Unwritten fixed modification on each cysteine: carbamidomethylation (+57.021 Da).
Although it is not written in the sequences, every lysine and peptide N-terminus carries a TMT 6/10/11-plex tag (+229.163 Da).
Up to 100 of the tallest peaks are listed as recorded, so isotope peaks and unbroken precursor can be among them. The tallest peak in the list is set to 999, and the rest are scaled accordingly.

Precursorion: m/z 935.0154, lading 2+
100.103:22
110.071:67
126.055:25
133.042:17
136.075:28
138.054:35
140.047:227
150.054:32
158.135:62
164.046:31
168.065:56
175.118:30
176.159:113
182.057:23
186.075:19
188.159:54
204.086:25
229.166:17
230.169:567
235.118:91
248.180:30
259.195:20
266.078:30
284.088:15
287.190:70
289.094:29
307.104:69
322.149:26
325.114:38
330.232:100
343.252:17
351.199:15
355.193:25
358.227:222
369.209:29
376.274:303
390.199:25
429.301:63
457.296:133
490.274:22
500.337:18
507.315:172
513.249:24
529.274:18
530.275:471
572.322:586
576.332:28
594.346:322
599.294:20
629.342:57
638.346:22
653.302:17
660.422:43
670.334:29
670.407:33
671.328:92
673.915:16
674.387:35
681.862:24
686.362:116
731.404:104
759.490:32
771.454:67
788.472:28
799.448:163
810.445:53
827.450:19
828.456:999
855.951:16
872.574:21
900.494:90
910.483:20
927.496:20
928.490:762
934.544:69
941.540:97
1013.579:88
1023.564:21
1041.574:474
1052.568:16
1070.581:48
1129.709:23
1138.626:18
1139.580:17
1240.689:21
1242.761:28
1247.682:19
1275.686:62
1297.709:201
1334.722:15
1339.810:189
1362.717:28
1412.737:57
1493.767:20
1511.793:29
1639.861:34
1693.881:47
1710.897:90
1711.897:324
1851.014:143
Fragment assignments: immonium H at 110.071; cleaved tag at 230.169; int(PH) at 235.118; a1 at 259.195; b1 at 287.190; int(PHS) at 322.149; a2 at 330.232; b2 at 358.227; y1 at 376.274; a3 at 429.301; b3 at 457.296; y2 at 507.315; b4 at 572.322; y3-H2O at 576.332; y3 at 594.346; b5 at 629.342; b11 2+ at 638.346; b12 2+ at 681.862; b6 at 686.362; y4 at 731.404; a7 at 771.454; b7 at 799.448; y5-H2O at 810.445; y5 at 828.456; a8 at 900.494; b8-H2O at 910.483; b8 at 928.490; y6 at 941.540; a9 at 1013.579; b9-H2O at 1023.564; b9 at 1041.574; y7-H2O at 1052.568; y7 at 1070.581; b10 at 1138.626; y9 at 1240.689; a11 at 1247.682; b11 at 1275.686; y10 at 1297.709; a12 at 1334.722; b12 at 1362.717; y11 at 1412.737; b13 at 1493.767; y12 at 1511.793
Plausible peptides:
#1 GAVDGGLEIPHSMK 0.99
Mods: only the fixed ones; Elemental formula: C76[13C]8H139N19[15N]2O24S; Calculated mass: 1868.0232 Da; Observed mass: 1868.016 Da

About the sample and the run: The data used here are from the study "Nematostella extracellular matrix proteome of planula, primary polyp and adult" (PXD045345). Biological source: Nematostella vectensis. Experimental condition: material: decellularized mesoglea (extracellular matrix). The peptides result from digestion with trypsin. The data come from Q Exactive.